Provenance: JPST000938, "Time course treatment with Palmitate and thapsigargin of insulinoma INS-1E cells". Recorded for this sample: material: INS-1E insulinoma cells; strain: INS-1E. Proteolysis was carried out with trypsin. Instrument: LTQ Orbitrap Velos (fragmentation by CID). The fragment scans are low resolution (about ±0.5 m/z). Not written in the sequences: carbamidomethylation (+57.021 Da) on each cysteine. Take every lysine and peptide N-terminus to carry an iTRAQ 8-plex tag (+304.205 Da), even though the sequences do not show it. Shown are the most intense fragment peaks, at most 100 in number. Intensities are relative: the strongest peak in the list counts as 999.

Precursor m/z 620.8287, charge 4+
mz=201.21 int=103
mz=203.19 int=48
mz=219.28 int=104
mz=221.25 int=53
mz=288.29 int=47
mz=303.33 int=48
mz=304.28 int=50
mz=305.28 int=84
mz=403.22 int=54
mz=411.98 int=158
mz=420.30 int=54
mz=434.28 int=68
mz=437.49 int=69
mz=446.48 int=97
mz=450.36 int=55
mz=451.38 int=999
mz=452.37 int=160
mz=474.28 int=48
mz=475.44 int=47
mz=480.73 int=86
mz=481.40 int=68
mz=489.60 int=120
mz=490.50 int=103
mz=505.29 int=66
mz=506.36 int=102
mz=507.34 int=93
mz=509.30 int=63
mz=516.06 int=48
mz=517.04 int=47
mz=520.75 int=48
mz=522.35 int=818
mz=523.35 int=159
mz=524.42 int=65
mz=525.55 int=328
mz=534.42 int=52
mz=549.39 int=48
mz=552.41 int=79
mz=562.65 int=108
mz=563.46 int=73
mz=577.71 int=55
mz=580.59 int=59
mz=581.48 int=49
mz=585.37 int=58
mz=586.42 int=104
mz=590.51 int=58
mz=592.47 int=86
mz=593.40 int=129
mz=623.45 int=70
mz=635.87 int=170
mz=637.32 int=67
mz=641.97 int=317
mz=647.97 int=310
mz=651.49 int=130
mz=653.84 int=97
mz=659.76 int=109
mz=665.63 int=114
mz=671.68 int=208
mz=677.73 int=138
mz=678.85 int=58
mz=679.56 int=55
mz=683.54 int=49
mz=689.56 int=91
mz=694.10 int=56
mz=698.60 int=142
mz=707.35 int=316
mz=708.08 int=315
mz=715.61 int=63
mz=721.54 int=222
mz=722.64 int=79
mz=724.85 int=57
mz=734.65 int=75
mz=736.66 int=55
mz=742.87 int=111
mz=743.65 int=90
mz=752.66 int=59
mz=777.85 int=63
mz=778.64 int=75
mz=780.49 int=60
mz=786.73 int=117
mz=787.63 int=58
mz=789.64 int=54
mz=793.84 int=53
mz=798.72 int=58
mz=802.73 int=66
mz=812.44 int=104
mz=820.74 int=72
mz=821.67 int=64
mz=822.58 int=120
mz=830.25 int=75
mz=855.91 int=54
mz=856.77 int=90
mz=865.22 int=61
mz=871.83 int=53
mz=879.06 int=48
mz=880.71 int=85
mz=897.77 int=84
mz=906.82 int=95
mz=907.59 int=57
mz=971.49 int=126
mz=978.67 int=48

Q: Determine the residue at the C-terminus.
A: The residue is lysine (K).

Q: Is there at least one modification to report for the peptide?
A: The answer is no.

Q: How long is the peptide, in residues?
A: 19 residues long.

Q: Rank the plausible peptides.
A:
  FGIVTSSAGTGTTEDTEAK [99%]

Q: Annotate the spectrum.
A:
| m/z | ion |
|---|---|
| 451.38 | y1 |
| 522.35 | y2 |
| 641.97 | b11^2 |
| 707.35 | y11^2 |
| 721.54 | b4 |
| 523.35 | y2 13C |
| 698.60 | y11-H2O^2 |
| 651.49 | y3 |
| 822.58 | b5 |
| 786.73 | y13^2 |
| 742.87 | y12^2 or b13^2 |
| 880.71 | y15^2 |
| 722.64 | b4 13C |
| 481.40 | a2 |
| 509.30 | b2 |

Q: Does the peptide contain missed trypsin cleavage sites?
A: None.

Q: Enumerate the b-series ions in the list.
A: b2, b4, b5 and b11.

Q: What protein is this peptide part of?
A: SAP domain-containing ribonucleoprotein (Sarnp, Q498U4, Rattus norvegicus), residues 181 to 199.